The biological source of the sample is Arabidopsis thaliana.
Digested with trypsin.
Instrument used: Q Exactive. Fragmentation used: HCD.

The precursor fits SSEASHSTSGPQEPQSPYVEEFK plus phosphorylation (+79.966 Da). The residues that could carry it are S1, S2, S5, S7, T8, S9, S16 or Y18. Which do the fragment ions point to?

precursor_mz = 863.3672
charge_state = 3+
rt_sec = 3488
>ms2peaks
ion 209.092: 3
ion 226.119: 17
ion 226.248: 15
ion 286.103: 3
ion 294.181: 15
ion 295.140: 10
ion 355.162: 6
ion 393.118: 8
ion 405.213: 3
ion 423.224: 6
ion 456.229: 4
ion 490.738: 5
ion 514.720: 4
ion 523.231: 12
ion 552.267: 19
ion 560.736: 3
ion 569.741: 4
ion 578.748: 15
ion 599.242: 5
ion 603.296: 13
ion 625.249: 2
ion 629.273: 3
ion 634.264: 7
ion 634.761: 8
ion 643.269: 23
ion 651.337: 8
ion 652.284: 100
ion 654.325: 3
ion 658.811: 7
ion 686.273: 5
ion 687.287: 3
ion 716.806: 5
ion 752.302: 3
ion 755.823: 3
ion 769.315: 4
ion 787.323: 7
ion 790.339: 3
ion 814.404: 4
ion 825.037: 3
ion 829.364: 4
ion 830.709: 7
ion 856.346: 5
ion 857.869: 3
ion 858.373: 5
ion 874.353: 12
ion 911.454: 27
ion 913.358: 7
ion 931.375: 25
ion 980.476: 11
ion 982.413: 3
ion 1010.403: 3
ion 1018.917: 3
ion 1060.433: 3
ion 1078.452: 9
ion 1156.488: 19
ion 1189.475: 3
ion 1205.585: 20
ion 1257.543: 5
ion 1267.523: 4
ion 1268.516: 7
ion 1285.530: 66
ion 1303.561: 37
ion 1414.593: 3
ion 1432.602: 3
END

The modification is on S16: SSEASHSTSGPQEPQS[+79.9663]PYVEEFK. y7(2+) at 456.229, y6 at 814.404 and y7 at 911.454 will fit S16 but will not fit Y18. Evidence: y10(2+) at 652.284, b13 at 1285.530 and y10 at 1303.561. Fits S16. Does not fit S9. A fit to y10(2+) at 652.284, b13 at 1285.530 and y10 at 1303.561 is obtained with S16 and not with T8.

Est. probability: 99%
What each peak is:
  652.28 y10(2+)
  1285.53 b13
  1303.56 y10
  911.45 y7
  931.38 b10
  643.27 b13(2+)
  1205.59 y10-98
  552.27 y4
  1156.49 b12
  226.12 internal PQ
  294.18 y2
  578.75 b12(2+)
  603.30 y10-98(2+)
  874.35 b9
  980.48 y8-98
  1078.45 y8
  393.12 internal PQS[+79.9663]
  634.76 b13-17(2+)
  651.34 y5
  913.36 b10-18
  634.26 b13-18(2+)
  830.71 prec-98(3+)
  787.32 b8
  355.16 internal PQE
  423.22 y3
  716.81 y11(2+)
  858.37 y14(2+) M+1
  856.35 b9-18
  686.27 b7
  490.74 y8-98(2+)
  1257.54 a13
  599.24 b6
  569.74 b12-18(2+)
  1267.52 b13-18
  769.32 b8-18
  829.36 y13(2+)
  814.40 y6
  514.72 b11(2+)
  456.23 y7(2+)
  857.87 y14(2+)
  790.34 b16-98(2+)
  1189.48 y9-17
  1060.43 y8-18
  752.30 internal PQS[+79.9663]PYV
  1414.59 y11-18
  405.21 y3-18
  286.10 b3-18
  1432.60 y11
  755.82 b15(2+)
  1018.92 b19(2+)